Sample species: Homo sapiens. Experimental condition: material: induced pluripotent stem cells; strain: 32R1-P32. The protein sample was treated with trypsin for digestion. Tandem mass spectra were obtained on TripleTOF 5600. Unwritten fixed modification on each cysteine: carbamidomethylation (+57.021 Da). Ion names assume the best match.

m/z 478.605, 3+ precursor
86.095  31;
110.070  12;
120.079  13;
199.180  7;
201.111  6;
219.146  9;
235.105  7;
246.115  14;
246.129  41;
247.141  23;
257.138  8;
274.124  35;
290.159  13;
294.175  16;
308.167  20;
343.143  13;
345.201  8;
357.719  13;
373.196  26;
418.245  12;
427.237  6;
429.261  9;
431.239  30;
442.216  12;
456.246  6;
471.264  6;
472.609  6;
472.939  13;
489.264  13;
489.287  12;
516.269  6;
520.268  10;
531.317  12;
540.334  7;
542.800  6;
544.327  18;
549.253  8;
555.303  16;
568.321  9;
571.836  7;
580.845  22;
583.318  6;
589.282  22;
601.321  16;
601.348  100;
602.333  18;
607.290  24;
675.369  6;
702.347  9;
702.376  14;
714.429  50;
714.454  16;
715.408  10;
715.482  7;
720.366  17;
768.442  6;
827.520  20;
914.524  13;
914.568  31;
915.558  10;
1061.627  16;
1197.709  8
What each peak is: 431.239 y(3); 544.327 y(4); 601.348 y(5); 714.429 y(6); 357.719 y(6)²⁺; 827.520 y(7); 1061.627 y(9); 531.317 y(9)²⁺; 580.845 y(10)²⁺; 274.124 b(2); 373.196 b(3); 520.268 b(4); 607.290 b(5); 720.366 b(6); 571.836 y(10)-H2O²⁺; 589.282 b(5)-H2O; 702.376 b(6)-H2O; 246.129 a(2); 345.201 a(3); 472.609 precursor-H2O³⁺; 86.095 immonium L/I; 110.070 immonium H; 120.079 immonium F
Best hit: CLVFSLIGLHFK
Confidence in the match: 0.99
Mods: only the fixed ones
Chemical formula: C69H108N16O15S
Monoisotopic mass: 1432.7901 Da
Cleavages seen: 8 of 11
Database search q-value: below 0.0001
Measured neutral mass: 1432.793 Da